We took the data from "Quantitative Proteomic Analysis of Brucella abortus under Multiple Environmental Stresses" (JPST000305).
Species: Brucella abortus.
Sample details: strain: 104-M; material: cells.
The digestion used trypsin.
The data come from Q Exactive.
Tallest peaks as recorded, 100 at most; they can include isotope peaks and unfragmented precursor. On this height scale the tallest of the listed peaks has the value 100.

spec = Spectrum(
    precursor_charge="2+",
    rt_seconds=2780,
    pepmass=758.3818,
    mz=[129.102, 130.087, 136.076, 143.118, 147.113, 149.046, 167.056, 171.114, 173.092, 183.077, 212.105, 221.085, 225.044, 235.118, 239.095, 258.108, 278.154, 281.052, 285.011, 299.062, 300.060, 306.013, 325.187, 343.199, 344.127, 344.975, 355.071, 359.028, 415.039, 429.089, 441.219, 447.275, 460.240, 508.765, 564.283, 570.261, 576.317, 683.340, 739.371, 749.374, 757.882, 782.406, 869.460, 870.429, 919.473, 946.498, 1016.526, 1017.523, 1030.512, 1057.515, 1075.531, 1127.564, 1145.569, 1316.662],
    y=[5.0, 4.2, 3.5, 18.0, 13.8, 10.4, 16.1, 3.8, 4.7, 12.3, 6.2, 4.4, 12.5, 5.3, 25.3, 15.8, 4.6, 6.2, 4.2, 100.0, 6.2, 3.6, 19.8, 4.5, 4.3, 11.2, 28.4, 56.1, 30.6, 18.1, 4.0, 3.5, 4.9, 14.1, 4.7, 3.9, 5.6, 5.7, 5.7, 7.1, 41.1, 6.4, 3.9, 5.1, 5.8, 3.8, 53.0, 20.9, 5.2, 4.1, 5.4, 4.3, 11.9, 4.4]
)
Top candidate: EAGIEPHVIEYMK [0.99]
Molecular formula: C68H106N16O21S
Mass error: +3.4 ppm
Bond coverage: 10 of 12
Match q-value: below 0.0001
From protein: Arsenate reductase (BruAb1_0995, Q57DD9)
Location: 23-35
Species: Brucella abortus
Interpreted peaks:
  129.102 y1-H2O
  130.087 y1-NH3
  136.076 imm(Y)
  147.113 y1
  173.092 a2
  183.077 b2-H2O
  258.108 b3
  278.154 y2
  441.219 y3
  447.275 internal PHVI
  460.240 y7++
  508.765 y8++
  564.283 y9-H2O++
  570.261 y4
  576.317 internal PHVIE
  683.340 y5
  749.374 prec-H2O++
  782.406 y6
  919.473 y7
  946.498 b9
  1016.526 y8
  1017.523 y8 iso1
  1075.531 b10
  1127.564 y9-H2O
  1145.569 y9